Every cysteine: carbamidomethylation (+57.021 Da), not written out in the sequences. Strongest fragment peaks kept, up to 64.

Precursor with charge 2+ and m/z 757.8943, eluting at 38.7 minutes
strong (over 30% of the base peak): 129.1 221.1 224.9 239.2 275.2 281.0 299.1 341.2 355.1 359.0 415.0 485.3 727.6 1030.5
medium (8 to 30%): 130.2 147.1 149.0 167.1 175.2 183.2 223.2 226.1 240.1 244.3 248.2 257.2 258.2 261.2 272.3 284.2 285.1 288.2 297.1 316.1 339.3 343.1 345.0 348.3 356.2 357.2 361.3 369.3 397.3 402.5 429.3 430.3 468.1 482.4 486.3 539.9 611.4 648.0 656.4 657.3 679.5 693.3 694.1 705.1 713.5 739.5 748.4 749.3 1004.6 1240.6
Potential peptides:
* KEDWNEIDPIKK (confidence 99%)
Molecular formula: C68H107N17O22 | Monoisotopic mass: 1513.7777 Da | Mass error: -2.4 ppm | Matched intensity: 28% | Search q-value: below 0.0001 | From protein: Polypeptide N-acetylgalactosaminyltransferase 2 (GALNT2, Q10471) | Organism: Homo sapiens | Precursor neutral mass: 1513.774 Da
Annotated peaks:
- 129.1: y1-H2O
- 147.1: y1
- 257.2: y2-H2O
- 275.2: y2
- 345.0: a3
- 355.1: b3-H2O
- 357.2: y6 2+
- 485.3: y4
- 486.3: y4 M+1
- 656.4: b5-NH3
- 657.3: b5-NH3 M+1
- 694.1: y11 2+
- 713.5: y6
- 1030.5: b8
- 1240.6: b10

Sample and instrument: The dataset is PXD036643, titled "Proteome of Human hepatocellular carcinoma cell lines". Species sampled: Homo sapiens. Experimental condition: run type: fraction series; strain: HCCLM3; material: cultured cells; health: hepatocellular carcinoma; medium: DMEM with 10% fetal bovine serum; extract: whole-cell lysate tryptic peptides, high-pH reversed-phase fractionated; fraction: 2. The sample was digested using trypsin. Instrument and fragmentation method: Q Exactive HF, HCD. Low-resolution MS/MS; allow 0.5 m/z on fragment masses.